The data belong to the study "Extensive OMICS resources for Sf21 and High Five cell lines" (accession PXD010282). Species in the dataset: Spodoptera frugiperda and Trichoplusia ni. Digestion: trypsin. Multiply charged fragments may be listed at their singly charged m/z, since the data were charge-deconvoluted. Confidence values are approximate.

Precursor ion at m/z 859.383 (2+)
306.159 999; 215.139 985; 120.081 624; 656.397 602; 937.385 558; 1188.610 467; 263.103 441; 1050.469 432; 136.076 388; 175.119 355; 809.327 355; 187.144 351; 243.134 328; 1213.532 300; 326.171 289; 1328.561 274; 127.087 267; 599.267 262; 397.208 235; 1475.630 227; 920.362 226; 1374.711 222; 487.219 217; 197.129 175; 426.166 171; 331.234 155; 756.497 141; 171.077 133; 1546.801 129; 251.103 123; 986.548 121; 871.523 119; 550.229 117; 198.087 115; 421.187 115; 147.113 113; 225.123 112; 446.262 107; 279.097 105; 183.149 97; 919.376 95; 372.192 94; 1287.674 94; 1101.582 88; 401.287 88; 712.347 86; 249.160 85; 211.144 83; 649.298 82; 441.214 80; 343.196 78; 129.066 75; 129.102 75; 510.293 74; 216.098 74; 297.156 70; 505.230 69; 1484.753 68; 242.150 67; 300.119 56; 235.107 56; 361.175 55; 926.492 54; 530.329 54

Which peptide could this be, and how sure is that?
EIFDYIQC(cam)VEDMR, probability 0.99

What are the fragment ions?
immonium F = 120.081 | immonium Y = 136.076 | y1 = 175.119 | a2 = 215.139 | b2-H2O = 225.123 | FD-CO internal = 235.107 | IQ internal = 242.150 | b2 = 243.134 | DY-CO internal = 251.103 | FD internal = 263.103 | DY internal = 279.097 | y2 = 306.159 | b3-H2O = 372.192 | y3 = 421.187 | FDY internal = 426.166 | b4-H2O = 487.219 | b4 = 505.230 | y4 = 550.229 | y5 = 649.298 | y6 = 809.327 | y7-H2O = 919.376 | y7-NH3 = 920.362 | y7 = 937.385 | y8 = 1050.469 | y9 = 1213.532 | y10 = 1328.561 | y11 = 1475.630

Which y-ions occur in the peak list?
y1, y2, y3, y4, y5, y6, y7, y8, y9, y10 and y11.

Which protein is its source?
RNA-binding protein RO60 (LOC118262329, A0A9R0CU51, Spodoptera frugiperda), residues 204 to 216; number of other genes with the same peptide: 1.